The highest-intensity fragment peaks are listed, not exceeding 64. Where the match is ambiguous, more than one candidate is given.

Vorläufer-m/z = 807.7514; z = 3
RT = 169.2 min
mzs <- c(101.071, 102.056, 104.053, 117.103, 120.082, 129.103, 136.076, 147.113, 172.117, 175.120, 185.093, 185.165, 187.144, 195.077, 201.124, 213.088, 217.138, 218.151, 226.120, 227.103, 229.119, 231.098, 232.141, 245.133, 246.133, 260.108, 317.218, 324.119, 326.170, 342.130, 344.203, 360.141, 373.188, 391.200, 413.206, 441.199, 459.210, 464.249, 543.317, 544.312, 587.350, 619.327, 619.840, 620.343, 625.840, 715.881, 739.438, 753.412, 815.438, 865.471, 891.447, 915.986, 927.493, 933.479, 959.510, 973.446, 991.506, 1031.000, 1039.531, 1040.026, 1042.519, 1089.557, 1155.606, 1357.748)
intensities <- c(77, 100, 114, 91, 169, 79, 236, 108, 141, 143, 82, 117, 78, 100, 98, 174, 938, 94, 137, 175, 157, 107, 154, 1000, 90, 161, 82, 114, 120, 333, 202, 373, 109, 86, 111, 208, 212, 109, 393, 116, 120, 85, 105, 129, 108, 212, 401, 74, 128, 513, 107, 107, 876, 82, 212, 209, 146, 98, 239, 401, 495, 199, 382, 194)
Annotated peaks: {"b2": 245.133, "a2": 217.138, "y16(2+)": 865.471, "y7": 739.438, "y19(2+) isotope": 1040.026, "y5": 543.317, "y19(2+)": 1039.531, "y18(2+)": 959.510, "b3": 344.203, "y13": 1357.748, "imm F": 120.082, "internal IDP": 326.170, "imm M": 104.053, "internal PQF": 373.188, "y1": 147.113, "y17(2+)": 915.986, "imm E": 102.056, "y2-NH3": 201.124, "y2": 218.151, "internal PHGVID": 619.327, "y3": 317.218, "y1-H2O": 129.103, "imm Q": 101.071}
Candidate: MLVC(+57.02)STPQFPHGVIDPVPEVAK
P(correct): 99%
Also possible: none in contention
Formula: C109H173N27O31S2
Error: +3.8 ppm
Explained intensity: 45%
Backbone bonds with an ion: 11 of 21
Stretches of unproven order: M1-L2, P7-F9, P10-D15, P16-V17, P18-E19

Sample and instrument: Source organism: Homo sapiens. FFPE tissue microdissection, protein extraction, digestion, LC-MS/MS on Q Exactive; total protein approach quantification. Experimental condition: material: colorectal tissue, microdissected cells (FFPE); clinical group: adenoma. Ions fragmented via HCD.